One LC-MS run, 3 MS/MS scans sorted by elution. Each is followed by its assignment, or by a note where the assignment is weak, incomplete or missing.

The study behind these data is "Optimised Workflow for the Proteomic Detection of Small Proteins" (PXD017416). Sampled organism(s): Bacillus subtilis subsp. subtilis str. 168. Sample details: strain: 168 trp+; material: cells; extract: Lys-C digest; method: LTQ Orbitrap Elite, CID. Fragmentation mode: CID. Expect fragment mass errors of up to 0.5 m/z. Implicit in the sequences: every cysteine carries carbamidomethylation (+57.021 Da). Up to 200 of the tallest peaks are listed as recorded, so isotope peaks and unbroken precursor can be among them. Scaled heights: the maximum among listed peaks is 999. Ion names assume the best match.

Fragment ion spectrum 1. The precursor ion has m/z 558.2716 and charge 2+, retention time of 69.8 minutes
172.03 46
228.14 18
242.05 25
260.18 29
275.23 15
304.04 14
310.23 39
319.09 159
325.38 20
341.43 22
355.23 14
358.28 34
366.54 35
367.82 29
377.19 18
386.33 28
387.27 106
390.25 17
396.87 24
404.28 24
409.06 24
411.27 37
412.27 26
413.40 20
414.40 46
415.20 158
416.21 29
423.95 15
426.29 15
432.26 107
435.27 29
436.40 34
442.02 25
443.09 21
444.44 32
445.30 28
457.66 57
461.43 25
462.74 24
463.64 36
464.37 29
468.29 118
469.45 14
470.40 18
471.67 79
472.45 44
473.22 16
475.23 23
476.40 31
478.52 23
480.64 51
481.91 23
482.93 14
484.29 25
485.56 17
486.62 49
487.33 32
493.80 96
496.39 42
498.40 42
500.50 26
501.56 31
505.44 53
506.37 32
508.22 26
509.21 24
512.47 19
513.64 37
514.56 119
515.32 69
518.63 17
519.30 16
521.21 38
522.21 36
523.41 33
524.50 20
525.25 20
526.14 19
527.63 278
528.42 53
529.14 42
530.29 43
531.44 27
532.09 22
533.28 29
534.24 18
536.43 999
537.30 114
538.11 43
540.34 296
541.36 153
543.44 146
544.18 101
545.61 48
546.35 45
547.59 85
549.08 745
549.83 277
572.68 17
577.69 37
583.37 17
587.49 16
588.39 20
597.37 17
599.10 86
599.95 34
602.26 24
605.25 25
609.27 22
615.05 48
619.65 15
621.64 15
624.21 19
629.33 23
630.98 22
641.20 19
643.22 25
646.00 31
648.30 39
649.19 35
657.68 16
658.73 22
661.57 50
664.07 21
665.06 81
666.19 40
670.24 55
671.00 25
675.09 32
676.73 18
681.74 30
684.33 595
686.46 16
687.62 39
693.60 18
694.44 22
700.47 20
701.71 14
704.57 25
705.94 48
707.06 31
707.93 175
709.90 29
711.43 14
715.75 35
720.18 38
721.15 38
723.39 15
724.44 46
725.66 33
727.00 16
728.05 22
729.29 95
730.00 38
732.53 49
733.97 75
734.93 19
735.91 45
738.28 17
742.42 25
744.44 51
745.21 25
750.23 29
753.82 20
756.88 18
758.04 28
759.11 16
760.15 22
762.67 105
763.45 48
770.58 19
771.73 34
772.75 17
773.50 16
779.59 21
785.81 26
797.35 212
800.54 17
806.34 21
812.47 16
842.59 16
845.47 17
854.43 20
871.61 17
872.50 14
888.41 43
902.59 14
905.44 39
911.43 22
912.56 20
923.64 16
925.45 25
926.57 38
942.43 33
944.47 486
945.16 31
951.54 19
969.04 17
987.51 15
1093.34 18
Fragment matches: 310.23 [y2 +YK]; 411.27 [y3 +T]; 468.29 [y4 +G]; 684.33 [y6 +ES]; 797.35 [y7 +I]; 944.47 [y8 +F]; 172.03 [b1 +(carb)-Q]; 319.09 [b2 +F]; 432.26 [b3 +I]; 648.30 [b5 +ES]; 806.34 [b7 +GT]; 415.20 [b3-NH3]; 544.18 [b4-NH3]; 404.28 [a3]; 549.08 [precursor-H2O^2]; 416.21 [b3-NH3 isotope]; 469.45 [y4 isotope]
Sequence: (carb)-QFIESGTYK
Confidence: strong
Formula: C50H74N12O17; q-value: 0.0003; Organism: Bacillus subtilis

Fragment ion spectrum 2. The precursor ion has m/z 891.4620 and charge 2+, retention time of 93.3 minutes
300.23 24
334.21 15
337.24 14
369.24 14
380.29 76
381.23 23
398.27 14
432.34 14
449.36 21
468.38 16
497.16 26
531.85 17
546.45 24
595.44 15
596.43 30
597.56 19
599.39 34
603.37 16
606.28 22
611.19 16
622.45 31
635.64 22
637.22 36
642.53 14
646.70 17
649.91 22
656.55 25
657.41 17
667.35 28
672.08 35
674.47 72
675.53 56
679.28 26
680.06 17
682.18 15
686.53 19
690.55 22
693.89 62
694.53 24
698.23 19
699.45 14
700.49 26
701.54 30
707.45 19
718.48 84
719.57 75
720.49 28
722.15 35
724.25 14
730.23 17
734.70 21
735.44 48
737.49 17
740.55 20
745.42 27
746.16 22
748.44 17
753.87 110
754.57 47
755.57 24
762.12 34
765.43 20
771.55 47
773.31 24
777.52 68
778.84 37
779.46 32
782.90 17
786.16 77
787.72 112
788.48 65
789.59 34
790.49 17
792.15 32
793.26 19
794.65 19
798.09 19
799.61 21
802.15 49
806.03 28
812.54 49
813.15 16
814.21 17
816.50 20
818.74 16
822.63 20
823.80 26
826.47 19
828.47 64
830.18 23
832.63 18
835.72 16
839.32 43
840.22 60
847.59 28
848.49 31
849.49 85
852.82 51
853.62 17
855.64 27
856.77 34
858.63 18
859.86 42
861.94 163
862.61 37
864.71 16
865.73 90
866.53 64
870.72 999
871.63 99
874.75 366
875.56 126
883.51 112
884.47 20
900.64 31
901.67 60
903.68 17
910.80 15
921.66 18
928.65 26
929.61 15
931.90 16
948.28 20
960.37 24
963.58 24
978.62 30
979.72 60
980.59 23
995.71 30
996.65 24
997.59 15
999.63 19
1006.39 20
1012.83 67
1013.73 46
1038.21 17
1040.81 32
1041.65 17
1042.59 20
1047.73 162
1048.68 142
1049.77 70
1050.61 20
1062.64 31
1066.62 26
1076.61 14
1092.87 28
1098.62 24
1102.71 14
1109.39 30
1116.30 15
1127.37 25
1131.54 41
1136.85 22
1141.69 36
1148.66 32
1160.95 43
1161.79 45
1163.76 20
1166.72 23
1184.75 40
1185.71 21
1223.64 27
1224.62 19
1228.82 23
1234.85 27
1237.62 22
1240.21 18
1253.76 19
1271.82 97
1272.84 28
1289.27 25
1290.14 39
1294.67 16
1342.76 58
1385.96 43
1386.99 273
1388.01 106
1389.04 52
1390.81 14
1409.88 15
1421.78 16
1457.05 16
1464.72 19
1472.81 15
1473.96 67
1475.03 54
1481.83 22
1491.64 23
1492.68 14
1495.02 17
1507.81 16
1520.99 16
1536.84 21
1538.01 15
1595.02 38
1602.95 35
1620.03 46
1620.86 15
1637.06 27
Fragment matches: 546.45 [y5]; 674.47 [y6 +Q]; 787.72 [y7 +I]; 900.64 [y8 +I]; 1047.73 [y9 +F]; 1385.96 [y12 +PQI]; 622.45 [b5]; 735.44 [b6 +I]; 995.71 [b8 +FI]; 1536.84 [b13]; 1271.82 [y11-NH3]; 718.48 [b6-NH3]; 978.62 [b8-NH3]; 996.65 [b8 isotope]; 1272.84 [y11-NH3 isotope]; 1538.01 [b13 isotope]
Sequence: (carb)-HESPQIFIIQNGEVK
Confidence: weak

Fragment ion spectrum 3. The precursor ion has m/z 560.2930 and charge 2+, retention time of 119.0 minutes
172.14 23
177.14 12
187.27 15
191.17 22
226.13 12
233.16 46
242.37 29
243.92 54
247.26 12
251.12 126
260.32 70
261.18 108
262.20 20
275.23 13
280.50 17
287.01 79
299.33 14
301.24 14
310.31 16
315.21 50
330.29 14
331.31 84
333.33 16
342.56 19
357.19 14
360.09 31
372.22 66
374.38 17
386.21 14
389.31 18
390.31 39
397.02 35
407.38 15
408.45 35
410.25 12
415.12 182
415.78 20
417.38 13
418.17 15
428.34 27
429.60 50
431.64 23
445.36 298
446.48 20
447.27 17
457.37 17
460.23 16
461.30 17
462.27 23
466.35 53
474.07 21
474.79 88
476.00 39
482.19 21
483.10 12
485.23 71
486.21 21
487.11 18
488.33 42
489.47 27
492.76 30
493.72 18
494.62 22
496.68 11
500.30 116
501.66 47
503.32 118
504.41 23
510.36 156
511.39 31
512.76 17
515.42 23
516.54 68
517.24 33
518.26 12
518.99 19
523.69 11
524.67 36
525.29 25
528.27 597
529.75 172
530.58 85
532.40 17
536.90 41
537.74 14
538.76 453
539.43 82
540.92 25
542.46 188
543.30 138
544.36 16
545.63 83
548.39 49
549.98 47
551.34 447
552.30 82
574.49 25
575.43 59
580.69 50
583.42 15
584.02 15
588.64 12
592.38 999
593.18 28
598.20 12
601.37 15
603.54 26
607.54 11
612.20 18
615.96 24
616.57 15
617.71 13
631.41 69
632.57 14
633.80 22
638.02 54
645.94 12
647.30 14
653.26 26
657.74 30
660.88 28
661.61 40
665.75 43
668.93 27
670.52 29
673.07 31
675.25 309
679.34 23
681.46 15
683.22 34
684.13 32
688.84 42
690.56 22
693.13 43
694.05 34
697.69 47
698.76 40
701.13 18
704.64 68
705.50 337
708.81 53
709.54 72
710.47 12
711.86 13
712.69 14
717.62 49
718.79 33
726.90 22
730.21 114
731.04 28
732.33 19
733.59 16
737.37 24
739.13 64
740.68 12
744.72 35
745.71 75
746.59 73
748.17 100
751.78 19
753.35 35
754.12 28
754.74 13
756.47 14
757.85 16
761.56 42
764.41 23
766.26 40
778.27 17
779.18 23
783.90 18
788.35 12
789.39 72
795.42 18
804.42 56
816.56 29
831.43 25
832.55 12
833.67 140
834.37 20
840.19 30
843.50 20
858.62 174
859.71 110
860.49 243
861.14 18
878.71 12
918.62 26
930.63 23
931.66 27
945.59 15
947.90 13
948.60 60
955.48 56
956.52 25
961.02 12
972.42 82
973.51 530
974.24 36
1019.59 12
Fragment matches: 260.32 [y2 +LK]; 331.31 [y3 +A]; 445.36 [y4 +N]; 592.38 [y5 +F]; 705.50 [y6 +I]; 833.67 [y7 +Q]; 948.60 [y8 +D]; 474.79 [y8^2]; 172.14 [b2 +(carb)-GA]; 415.12 [b4 +DQ]; 528.27 [b5 +I]; 675.25 [b6 +F]; 789.39 [b7 +N]; 860.49 [b8 +A]; 973.51 [b9 +L]; 955.48 [b9-H2O]; 500.30 [a5]; 510.36 [b5-H2O or y9^2]; 551.34 [precursor-H2O^2]; 446.48 [y4 isotope]; 593.18 [y5 isotope]
Sequence: (carb)-GADQIFNALK
Confidence: strong
Formula: C49H78N14O16; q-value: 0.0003; Organism: Bacillus subtilis